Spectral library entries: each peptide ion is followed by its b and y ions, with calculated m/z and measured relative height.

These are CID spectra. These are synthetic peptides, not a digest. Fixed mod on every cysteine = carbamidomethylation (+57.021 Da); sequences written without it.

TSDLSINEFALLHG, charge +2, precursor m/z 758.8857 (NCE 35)
#1 213.098|18 = y2
#2 304.114|176 = b3
#3 326.182|77 = y3
#4 393.711|2 = y7^2+
#5 417.198|131 = b4
#6 439.266|302 = y4
#7 504.230|112 = b5
#8 507.274|3 = y9^2+
#9 510.303|233 = y5
#10 607.332|36 = y11^2+
#11 617.314|119 = b6
#12 657.372|376 = y6
#13 664.846|103 = y12^2+
#14 708.362|41 = y13^2+
#15 721.370|191 = b13^2+
#16 731.357|98 = b7
#17 786.414|190 = y7
#18 860.400|111 = b8
#19 900.457|916 = y8
#20 1007.468|84 = b9
#21 1013.541|492 = y9
#22 1078.505|150 = b10
#23 1100.573|999 = y10
#24 1191.589|64 = b11
#25 1213.658|111 = y11
#26 1304.673|83 = b12
#27 1328.684|89 = y12
#28 1415.717|1 = y13

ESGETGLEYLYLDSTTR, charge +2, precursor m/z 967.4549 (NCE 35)
#1 276.167|11 = y2
#2 377.214|26 = y3
#3 403.146|26 = b4
#4 464.246|211 = y4
#5 504.194|27 = b5
#6 561.215|22 = b6
#7 566.288|2 = y9^2+
#8 579.273|293 = y5
#9 630.809|3 = y10^2+
#10 674.299|107 = b7
#11 687.351|11 = y11^2+
#12 692.357|501 = y6
#13 715.862|7 = y12^2+
#14 766.386|47 = y13^2+
#15 803.342|117 = b8
#16 830.907|18 = y14^2+
#17 855.421|999 = y7
#18 859.418|82 = y15^2+
#19 902.934|28 = y16^2+
#20 1079.489|299 = b10
#21 1131.568|713 = y9
#22 1242.552|235 = b11
#23 1260.611|620 = y10
#24 1355.637|136 = b12
#25 1373.695|117 = y11
#26 1430.716|375 = y12
#27 1470.663|99 = b13
#28 1531.764|212 = y13
#29 1557.696|22 = b14
#30 1658.743|10 = b15
#31 1717.828|7 = y15
#32 1759.791|14 = b16

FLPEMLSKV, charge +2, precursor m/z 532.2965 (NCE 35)
#1 246.181|16 = y2
#2 261.160|294 = b2
#3 289.173|1 = y5^2+
#4 333.213|23 = y3
#5 353.694|1 = y6^2+
#6 358.213|16 = b3
#7 402.220|999 = y7^2+
#8 446.297|16 = y4
#9 458.762|12 = y8^2+
#10 473.757|350 = b8^2+
#11 487.255|24 = b4
#12 577.338|28 = y5
#13 618.296|53 = b5
#14 706.380|13 = y6
#15 731.380|167 = b6
#16 803.433|905 = y7
#17 818.412|107 = b7
#18 916.517|3 = y8
#19 946.507|179 = b8